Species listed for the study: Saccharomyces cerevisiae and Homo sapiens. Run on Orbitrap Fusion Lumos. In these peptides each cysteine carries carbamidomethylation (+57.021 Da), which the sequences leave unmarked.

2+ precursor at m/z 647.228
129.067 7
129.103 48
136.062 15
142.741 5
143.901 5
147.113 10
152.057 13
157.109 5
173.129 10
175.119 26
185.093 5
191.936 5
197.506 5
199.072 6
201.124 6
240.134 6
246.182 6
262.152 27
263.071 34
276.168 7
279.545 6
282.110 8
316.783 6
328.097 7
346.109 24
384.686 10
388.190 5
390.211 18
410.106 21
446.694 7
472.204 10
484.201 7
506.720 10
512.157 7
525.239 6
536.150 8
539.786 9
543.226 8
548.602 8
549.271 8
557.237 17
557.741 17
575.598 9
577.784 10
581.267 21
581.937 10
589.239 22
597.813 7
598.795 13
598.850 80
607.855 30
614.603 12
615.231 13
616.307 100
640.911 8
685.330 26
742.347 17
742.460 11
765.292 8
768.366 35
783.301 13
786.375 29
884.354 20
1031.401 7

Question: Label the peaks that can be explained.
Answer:
- 157.109: y1-H2O
- 175.119: y1
- 199.072: b2-CH4SO
- 262.152: y2
- 263.071: b2
- 346.109: b3-CH4SO
- 390.211: y3
- 410.106: b3
- 615.231: precursor-CH4SO++
- 616.307: y5
- 685.330: y6-H3PO4
- 765.292: y6-H2O
- 783.301: y6
- 786.375: y7-H3PO4
- 884.354: y7

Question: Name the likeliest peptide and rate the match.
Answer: M[+15.9949]DM[+15.9949]TS[+79.9663]PEQSR - near certain, 99%

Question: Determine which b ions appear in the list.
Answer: b2 and b3.

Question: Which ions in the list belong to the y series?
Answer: y1, y2, y3, y5, y6 and y7.

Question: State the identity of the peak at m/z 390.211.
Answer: Identity of m/z 390.211: y3 - the last 3 residues (QSR), charge 1+.